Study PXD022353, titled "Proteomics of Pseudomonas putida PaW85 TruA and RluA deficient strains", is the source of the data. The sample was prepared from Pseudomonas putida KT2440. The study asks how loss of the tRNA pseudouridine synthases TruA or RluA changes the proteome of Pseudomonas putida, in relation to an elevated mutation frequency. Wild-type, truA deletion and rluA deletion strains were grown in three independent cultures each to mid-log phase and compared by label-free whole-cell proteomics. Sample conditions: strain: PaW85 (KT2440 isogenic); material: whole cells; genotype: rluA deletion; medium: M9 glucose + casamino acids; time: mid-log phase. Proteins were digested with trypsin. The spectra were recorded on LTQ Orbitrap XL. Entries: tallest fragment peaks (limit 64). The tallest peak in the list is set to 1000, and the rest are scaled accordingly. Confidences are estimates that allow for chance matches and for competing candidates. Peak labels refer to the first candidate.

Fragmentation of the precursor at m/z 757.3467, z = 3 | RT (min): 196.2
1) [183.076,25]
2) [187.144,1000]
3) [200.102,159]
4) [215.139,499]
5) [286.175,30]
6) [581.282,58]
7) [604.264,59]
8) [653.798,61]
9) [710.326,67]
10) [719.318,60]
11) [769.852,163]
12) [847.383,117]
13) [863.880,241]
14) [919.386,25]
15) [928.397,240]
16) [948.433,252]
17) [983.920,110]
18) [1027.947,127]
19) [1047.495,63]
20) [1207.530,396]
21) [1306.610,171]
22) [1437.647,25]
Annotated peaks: 581.282 [y5]; 710.326 [y6 +E]; 847.383 [y7 +H]; 948.433 [y8 +T]; 1047.495 [y9 +V]; 1207.530 [y10 +C[+57.0215]]; 604.264 [y10²⁺]; 1306.610 [y11 +V]; 653.798 [y11²⁺]; 1437.647 [y12 +M]; 719.318 [y12²⁺]; 769.852 [y13²⁺ +T]; 863.880 [y15²⁺ +GM]; 928.397 [y16²⁺ +E]; 1027.947 [y18²⁺ +AQ]; 215.139 [b2 +TL]; 286.175 [b3 +A]; 919.386 [y16-H2O²⁺]; 983.920 [y17-NH3²⁺]; 187.144 [a2]; 200.102 [int(AQ)]
Suggested sequence: TLAQEGMTMVC[+57.0215]VTHEMGFAR at M+1
Chance of being right: 90%
PTMs: carbamidomethylation on C11
Bonds covered: 13 of 19
Order not fixed by the main ion series: T1-L2, G6-M7, M16-R20